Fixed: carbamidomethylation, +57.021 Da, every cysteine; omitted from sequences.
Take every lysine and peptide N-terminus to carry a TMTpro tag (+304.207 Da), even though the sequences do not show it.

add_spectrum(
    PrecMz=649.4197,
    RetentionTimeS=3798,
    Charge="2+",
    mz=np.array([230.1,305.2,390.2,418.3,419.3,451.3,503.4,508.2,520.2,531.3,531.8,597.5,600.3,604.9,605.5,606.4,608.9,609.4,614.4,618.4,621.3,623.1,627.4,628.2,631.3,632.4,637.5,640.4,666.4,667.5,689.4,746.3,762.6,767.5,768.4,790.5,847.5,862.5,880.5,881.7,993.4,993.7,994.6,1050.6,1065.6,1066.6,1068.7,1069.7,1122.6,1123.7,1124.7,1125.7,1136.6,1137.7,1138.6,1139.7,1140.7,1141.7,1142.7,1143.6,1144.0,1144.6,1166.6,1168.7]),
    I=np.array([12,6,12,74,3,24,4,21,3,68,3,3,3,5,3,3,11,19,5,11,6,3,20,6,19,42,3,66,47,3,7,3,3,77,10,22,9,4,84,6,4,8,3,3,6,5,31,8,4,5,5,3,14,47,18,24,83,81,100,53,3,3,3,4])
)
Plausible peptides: {"LLTGTGK": "99%"}
Modifications: only the fixed ones; Intensity explained: 49%; Bond coverage: 6 of 6; Neutral mass: 1296.825 Da; Order not shown by the fragments: none
Interpreted peaks: 390.2 -> a1, 418.3 -> b1, 419.3 -> b1 13C, 451.3 -> y1, 503.4 -> a2, 508.2 -> y2, 531.3 -> b2, 609.4 -> y3, 614.4 -> b3-H2O, 632.4 -> b3, 640.4 -> parent-H2O 2+, 666.4 -> y4, 667.5 -> y4 13C, 689.4 -> b4, 762.6 -> a5, 767.5 -> y5, 768.4 -> y5 13C, 790.5 -> b5, 847.5 -> b6, 862.5 -> y6-H2O, 880.5 -> y6, 881.7 -> y6 13C

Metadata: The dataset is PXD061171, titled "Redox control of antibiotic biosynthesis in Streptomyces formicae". The sample under study is from Streptomyces formicae. Experimental condition: material: whole-cell biomass; medium: SFM agar; time: 5 days growth. Proteins were digested with trypsin. Acquisition details: instrument Orbitrap Eclipse, fragmentation CID. Fragment tolerance: 0.5 m/z.